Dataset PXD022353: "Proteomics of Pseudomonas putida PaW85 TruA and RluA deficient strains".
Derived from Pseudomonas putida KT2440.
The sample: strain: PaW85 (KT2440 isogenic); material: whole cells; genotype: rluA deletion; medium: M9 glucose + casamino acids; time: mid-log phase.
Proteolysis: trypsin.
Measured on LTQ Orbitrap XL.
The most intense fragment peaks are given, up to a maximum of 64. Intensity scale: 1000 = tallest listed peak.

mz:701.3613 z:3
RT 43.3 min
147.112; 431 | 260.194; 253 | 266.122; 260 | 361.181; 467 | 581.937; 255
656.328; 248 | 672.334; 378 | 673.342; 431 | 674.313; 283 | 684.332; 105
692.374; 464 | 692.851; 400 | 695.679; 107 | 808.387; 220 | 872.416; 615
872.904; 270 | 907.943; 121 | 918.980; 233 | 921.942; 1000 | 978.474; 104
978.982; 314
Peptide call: HQQHNRKPLGDSTDEVLK
Chance of being right: 90%
Formula: C88H144N30O30
Monoisotopic mass: 2101.0665 Da
Mass error: -2.1 ppm
Matched intensity: 47%
Bonds covered: 5 of 17
Protein match: Type IV piliation protein (ycgB, Q88QU1)
Protein positions: 456-473
Protein's organism: Pseudomonas putida
Neutral mass: 2101.062 Da
Interpreted peaks:
147.112; 431 = y1 | 260.194; 253 = y2 | 266.122; 260 = b2 | 361.181; 467 = ? | 581.937; 255 = ?
656.328; 248 = b11++ | 672.334; 378 = ? | 673.342; 431 = ? | 674.313; 283 = ? | 684.332; 105 = ?
692.374; 464 = ? | 692.851; 400 = ? | 695.679; 107 = p-NH3+++ | 808.387; 220 = ? | 872.416; 615 = b15++
872.904; 270 = ? | 907.943; 121 = ? | 918.980; 233 = y16++ | 921.942; 1000 = b16++ | 978.474; 104 = b17++
978.982; 314 = ?